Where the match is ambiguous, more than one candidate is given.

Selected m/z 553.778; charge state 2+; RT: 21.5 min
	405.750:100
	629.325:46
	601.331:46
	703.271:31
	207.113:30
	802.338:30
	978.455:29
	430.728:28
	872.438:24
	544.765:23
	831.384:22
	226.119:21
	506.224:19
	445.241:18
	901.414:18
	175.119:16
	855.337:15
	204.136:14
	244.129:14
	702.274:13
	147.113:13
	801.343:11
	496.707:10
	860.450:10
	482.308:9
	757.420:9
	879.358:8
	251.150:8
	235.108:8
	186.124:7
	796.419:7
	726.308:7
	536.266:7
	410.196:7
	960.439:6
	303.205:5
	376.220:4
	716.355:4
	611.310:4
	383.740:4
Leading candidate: SFDKPSPSNK
Probability correct: 0.95
Lower-ranked matches: none
Modifications: none | Formula: C48H75N13O17 | Calculated monoisotopic mass: 1105.5404 Da | Explained intensity: 21% | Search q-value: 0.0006 | Order not fixed by the main ion series: S1-F2, P5-S6, P7-N9
Identified fragments: y1 = 147.11 | a2 = 207.11 | b2 = 235.11 | y2-NH3 = 244.13 | y4 = 445.24 | y6-H2O = 611.31 | y6 = 629.33 | y7 = 757.42 | b9 = 960.44
Likely also present: KFDDPQTQK/2 at m/z 553.78, with y3 = 376.22 | b4 = 506.22 | y5 = 601.33 | y6 = 716.36 | y7 = 831.38 | y8 = 978.46

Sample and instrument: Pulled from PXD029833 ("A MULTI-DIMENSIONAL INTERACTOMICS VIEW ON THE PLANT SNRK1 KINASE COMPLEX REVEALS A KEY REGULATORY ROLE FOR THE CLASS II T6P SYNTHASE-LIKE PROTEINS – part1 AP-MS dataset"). The sample comes from Arabidopsis thaliana. Digestion: trypsin.